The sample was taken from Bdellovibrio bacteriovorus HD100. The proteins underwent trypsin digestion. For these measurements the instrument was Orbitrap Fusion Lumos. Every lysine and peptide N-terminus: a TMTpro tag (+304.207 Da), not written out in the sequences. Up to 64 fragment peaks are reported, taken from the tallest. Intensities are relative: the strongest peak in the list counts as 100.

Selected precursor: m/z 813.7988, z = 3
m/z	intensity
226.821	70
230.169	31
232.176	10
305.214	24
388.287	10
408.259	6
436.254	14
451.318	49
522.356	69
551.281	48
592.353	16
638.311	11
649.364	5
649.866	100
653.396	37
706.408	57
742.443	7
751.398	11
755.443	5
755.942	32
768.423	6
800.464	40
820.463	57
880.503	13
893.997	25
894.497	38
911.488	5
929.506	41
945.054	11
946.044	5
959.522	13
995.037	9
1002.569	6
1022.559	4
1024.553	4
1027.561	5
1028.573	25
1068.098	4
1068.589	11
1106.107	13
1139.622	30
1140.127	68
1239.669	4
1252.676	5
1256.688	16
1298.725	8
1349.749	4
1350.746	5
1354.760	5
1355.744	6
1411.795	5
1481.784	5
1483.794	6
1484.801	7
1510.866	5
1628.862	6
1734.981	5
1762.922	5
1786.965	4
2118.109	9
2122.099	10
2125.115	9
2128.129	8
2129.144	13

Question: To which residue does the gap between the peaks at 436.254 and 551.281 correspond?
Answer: The difference is 115.027, which corresponds to aspartate (D), residue mass 115.027.

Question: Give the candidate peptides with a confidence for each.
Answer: MDSLKDLVEFMAK
Confidence: 99%
Also possible: none close

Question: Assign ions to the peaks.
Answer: 451.318 y1, 522.356 y2, 653.396 y3, 800.464 y4, 929.506 y5, 1028.573 y6, 1256.688 y8, 945.054 y11++, 1002.569 y12++, 436.254 b1, 551.281 b2, 638.311 b3, 751.398 b4, 592.353 b5++, 1298.725 b6, 649.866 b6++, 706.408 b7++, 1510.866 b8, 755.942 b8++, 820.463 b9++, 893.997 b10++, 959.522 b11++, 995.037 b12++, 911.488 y5-H2O, 1239.669 y8-NH3, 408.259 a1, 305.214 intact tag, 894.497 b10++ iso1

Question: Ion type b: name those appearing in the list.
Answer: b1, b2, b3, b4, b5, b6, b7, b8, b9, b10, b11 and b12.

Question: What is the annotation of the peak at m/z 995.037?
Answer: It is b12++ at m/z 995.037: the first 12 residues (MDSLKDLVEFMA), charge 2+.

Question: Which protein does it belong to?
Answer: RNA-binding protein KhpA (khpA, Q6ML95), residues 5 to 17.